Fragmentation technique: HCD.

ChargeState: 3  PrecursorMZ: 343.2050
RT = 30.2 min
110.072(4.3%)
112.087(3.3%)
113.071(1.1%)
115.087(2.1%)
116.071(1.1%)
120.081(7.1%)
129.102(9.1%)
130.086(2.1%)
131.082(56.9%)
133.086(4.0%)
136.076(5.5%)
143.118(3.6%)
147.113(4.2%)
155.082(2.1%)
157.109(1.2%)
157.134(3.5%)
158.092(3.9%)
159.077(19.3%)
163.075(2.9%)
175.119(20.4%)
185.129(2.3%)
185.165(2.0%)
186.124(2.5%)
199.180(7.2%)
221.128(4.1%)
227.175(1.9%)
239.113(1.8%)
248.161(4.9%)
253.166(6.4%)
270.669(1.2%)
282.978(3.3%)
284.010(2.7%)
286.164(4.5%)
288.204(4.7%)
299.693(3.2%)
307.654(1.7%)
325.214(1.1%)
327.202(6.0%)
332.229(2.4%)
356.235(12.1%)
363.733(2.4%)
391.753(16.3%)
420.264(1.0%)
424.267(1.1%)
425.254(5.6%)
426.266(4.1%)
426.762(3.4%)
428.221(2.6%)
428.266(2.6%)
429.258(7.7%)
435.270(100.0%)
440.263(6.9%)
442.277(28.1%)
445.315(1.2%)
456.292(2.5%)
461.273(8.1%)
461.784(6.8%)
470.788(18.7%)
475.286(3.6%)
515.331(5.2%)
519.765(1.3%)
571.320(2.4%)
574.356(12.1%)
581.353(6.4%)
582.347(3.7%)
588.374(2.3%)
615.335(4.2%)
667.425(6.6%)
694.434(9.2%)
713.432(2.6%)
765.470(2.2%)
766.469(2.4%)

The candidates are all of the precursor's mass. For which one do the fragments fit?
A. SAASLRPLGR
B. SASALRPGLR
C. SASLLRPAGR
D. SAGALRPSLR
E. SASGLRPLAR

SASALRPGLR, listed as B.

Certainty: very high
Matched peaks:
- R-NH3 immonium, 112.087
- a2, 131.082
- internal PG, 155.082
- y1-H2O, 157.109
- internal AL-CO, 157.134
- y1-NH3, 158.092
- b2, 159.077
- y1, 175.119
- internal AL, 185.129
- y2, 288.204
- y5++, 299.693
- y6++, 356.235
- y7++, 391.753
- y4-H2O, 424.267
- y4-NH3, 425.254
- y8-H2O++, 426.266
- y8++, 435.270
- y4, 442.277
- y9-H2O++, 461.784
- y9++, 470.788
- y5-NH3, 581.353
- y6-NH3, 694.434
- y7-NH3, 765.470